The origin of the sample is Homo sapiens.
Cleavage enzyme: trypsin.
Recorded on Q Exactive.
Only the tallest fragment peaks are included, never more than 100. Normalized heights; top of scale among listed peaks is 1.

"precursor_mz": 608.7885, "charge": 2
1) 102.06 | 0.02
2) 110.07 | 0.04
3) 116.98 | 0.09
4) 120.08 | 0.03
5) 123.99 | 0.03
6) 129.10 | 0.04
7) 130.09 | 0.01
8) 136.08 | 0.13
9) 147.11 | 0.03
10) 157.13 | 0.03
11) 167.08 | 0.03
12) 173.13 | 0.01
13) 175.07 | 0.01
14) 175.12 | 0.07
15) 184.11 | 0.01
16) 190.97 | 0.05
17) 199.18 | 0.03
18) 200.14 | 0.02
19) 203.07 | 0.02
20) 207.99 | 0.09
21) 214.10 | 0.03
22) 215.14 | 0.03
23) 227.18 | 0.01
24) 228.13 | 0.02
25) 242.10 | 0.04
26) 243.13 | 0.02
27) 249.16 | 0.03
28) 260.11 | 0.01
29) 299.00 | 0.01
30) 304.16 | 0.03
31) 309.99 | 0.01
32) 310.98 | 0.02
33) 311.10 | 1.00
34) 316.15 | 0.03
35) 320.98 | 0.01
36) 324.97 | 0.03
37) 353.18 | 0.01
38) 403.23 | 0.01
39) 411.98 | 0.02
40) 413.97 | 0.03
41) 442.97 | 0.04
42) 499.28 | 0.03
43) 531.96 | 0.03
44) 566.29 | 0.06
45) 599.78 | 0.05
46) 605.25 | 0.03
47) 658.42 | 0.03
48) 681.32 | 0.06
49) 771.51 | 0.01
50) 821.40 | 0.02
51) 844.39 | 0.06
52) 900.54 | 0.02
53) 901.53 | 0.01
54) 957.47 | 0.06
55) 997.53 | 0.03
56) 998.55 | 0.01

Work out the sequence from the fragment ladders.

Precursor (2+) at m/z 608.7885: neutral mass 1215.562 Da.

y ladder, read from the C-terminal end, beginning with water plus a proton (19.018):
y1 175.12: +156.10 = R
y2 304.16: +129.04 = E
y3 403.23: +99.07 = V
y4 566.29: +163.06 = Y
y5 681.32: +115.03 = D
y6 844.39: +163.07 = Y
y7 957.47: +113.08 = L/I
From the final y ion to the full peptide (MH+): 259.10 = a gap, perhaps C(+57.02) + V, or M + Q

These singly charged ions give only part of the sequence: <259.10>LYDYVER. I and L are not distinguished.

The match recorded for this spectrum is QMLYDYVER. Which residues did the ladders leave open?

Gap 259.10 -> QM (259.099)
Total: 1215.559 Da calculated, 1215.562 Da from the precursor.

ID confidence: very strong
Ions assigned: 175.12 is y1, 304.16 is y2, 403.23 is y3, 566.29 is y4, 681.32 is y5, 844.39 is y6, 957.47 is y7, 260.11 is b2, 242.10 is b2-H2O, 599.78 is precursor-H2O++, 102.06 is immonium E, 136.08 is immonium Y